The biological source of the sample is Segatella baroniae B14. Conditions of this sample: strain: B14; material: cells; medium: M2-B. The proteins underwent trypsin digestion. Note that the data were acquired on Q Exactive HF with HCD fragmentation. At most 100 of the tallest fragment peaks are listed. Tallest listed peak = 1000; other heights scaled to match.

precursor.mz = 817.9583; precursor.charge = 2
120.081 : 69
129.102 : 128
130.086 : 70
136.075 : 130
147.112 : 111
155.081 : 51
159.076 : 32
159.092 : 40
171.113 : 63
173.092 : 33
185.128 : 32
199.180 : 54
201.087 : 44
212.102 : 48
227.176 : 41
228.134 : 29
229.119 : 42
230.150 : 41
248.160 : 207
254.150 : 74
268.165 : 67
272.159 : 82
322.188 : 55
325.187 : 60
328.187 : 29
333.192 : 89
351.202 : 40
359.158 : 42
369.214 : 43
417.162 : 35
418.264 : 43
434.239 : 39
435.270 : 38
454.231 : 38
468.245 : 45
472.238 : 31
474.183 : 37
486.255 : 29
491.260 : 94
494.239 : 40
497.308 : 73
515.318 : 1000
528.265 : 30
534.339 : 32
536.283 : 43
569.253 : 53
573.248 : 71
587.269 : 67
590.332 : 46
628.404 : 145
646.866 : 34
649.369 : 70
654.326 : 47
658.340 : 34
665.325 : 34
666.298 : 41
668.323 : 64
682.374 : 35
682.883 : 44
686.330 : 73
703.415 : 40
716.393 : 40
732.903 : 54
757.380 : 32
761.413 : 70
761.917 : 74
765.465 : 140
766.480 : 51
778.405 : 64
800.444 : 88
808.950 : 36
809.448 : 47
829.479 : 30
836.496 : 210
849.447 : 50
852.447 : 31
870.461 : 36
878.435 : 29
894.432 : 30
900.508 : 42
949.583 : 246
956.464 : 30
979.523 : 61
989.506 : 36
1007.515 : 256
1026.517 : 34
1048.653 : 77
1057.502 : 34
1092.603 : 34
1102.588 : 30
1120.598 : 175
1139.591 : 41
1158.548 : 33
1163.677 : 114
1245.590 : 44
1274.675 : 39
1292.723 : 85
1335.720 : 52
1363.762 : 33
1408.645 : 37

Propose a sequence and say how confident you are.
IGTAEDVLAHIPGITK (99%)

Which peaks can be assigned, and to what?
| m/z | ion |
|---|---|
| 147.11 | y1 |
| 248.16 | y2 |
| 418.26 | y4 |
| 515.32 | y5 |
| 628.40 | y6 |
| 765.47 | y7 |
| 836.50 | y8 |
| 949.58 | y9 |
| 1048.65 | y10 |
| 1163.68 | y11 |
| 1292.72 | y12 |
| 646.87 | y12^2+ |
| 1363.76 | y13 |
| 682.37 | y13^2+ |
| 732.90 | y14^2+ |
| 761.41 | y15^2+ |
| 171.11 | b2 |
| 272.16 | b3 |
| 472.24 | b5 |
| 587.27 | b6 |
| 686.33 | b7 |
| 870.46 | b9 |
| 1007.52 | b10 |
| 1120.60 | b11 |
| 1274.68 | b13 |
| 129.10 | y1-H2O |
| 130.09 | y1-NH3 |
| 230.15 | y2-H2O |
| 497.31 | y5-H2O |
| 254.15 | b3-H2O |
| 325.19 | b4-H2O |
| 454.23 | b5-H2O |
| 569.25 | b6-H2O |
| 668.32 | b7-H2O |
| 852.45 | b9-H2O |
| 989.51 | b10-H2O |
| 1102.59 | b11-H2O |
| 658.34 | a7 |
| 979.52 | a10 |
| 1092.60 | a11 |
| 808.95 | p-H2O^2+ |
| 809.45 | p-NH3^2+ |
| 155.08 | int. PG |
| 159.08 | int. GT |
| 173.09 | int. TA |
| 185.13 | int. LA |
| 201.09 | int. AE |
| 268.17 | int. IPG |
| 322.19 | int. LAH |
| 328.19 | int. DVL |
| 359.16 | int. GTAE |
| 369.21 | int. PGIT |
| 417.16 | int. TAED |
| 435.27 | int. LAHI |
| 761.92 | y15^2+ M+1 |

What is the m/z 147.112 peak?
m/z: 147.112 | Ion: y1 | Description: the last residue (K), charge 1+